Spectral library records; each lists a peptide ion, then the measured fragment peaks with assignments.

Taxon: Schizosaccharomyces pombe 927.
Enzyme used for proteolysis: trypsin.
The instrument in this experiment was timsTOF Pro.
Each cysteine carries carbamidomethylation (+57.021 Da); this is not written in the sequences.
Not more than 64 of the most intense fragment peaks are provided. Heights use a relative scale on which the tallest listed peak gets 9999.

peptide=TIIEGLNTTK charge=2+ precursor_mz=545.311
	251.150 = 307
	272.151 = 411
	288.114 = 499
	300.153 = 837 = int. IEG
	314.167 = 366
	332.196 = 293
	345.155 = 352
	349.206 = 1493 = y3
	385.246 = 544
	395.224 = 324
	404.196 = 342
	415.181 = 425
	433.158 = 293
	437.211 = 328
	438.243 = 331 = y8²⁺
	446.225 = 638 = y4-NH3
	451.234 = 373
	454.190 = 349
	463.240 = 554
	463.254 = 680 = y4
	468.281 = 436
	469.246 = 2267
	471.208 = 324
	483.261 = 387
	487.252 = 380
	487.787 = 286
	497.235 = 1116
	508.290 = 314
	514.282 = 324 = b5
	526.335 = 293
	527.292 = 513
	535.300 = 366
	537.253 = 446
	537.282 = 303
	576.335 = 425 = y5
	581.272 = 429
	589.325 = 289
	593.324 = 418
	598.314 = 565
	599.304 = 415
	615.350 = 749 = y6-H2O
	616.286 = 662
	631.347 = 289
	633.355 = 6308 = y6
	636.328 = 478
	641.293 = 349
	711.367 = 432
	712.352 = 607
	726.391 = 370
	727.378 = 377
	740.354 = 310
	744.388 = 1346 = y7-H2O
	762.401 = 5727 = y7
	766.606 = 335
	801.182 = 370
	839.453 = 1116
	857.461 = 519 = y8-H2O
	866.381 = 359
	875.446 = 425
	875.485 = 9999 = y8
	875.546 = 377
	876.464 = 1136
	878.429 = 788
	988.577 = 342 = y9
Confidence: 0.99